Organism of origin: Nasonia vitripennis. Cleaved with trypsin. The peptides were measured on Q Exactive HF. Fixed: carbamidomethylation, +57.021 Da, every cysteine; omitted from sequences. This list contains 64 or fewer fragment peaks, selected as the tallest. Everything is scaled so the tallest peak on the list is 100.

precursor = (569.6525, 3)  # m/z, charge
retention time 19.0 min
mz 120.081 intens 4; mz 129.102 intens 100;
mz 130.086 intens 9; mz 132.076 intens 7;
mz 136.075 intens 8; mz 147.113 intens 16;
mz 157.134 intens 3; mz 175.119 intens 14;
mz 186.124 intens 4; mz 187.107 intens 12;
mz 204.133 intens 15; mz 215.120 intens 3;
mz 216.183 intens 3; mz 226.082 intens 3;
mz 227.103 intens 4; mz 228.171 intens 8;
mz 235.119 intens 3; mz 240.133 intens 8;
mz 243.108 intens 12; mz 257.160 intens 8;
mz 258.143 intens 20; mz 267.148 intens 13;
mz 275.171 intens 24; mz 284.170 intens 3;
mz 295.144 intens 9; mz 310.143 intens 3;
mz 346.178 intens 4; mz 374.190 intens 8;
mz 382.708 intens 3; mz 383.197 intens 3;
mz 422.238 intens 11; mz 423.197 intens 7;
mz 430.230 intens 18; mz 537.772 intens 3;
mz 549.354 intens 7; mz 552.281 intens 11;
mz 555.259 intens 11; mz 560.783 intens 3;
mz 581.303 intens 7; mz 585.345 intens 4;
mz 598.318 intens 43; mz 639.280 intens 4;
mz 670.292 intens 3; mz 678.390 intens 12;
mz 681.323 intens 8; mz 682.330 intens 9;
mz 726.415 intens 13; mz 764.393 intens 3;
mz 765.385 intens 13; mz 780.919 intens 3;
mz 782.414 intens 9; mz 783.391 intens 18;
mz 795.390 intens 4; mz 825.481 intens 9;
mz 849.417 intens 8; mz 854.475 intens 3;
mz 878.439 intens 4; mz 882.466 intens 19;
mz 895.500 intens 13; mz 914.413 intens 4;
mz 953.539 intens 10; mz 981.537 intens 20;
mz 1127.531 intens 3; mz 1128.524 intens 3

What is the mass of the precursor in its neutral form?
In daltons, 1705.936, from (m/z − 1.00728) × 3.

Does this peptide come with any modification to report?
No reportable modification.

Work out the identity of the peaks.
y1-H2O 129.10, y1-NH3 130.09, y1 147.11, y2-H2O 186.12, y2-NH3 187.11, y2 204.13, b7-H2O(2+) 383.20, y4 430.23, b5 581.30, y6 598.32, y7 726.42, b7-H2O 765.39, b15(2+) 780.92, b7 783.39, y8 825.48, a8 854.48, b8 882.47, a9 953.54, b9 981.54

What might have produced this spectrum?
#1 RPTPETTVVKPAPEGK: 99%
Probable second peptide in the scan: DVKPHNVMIDHENR (3+, m/z 568.61): y1 175.12, y4 555.26, y5 670.29, y7 914.41, y9 1127.53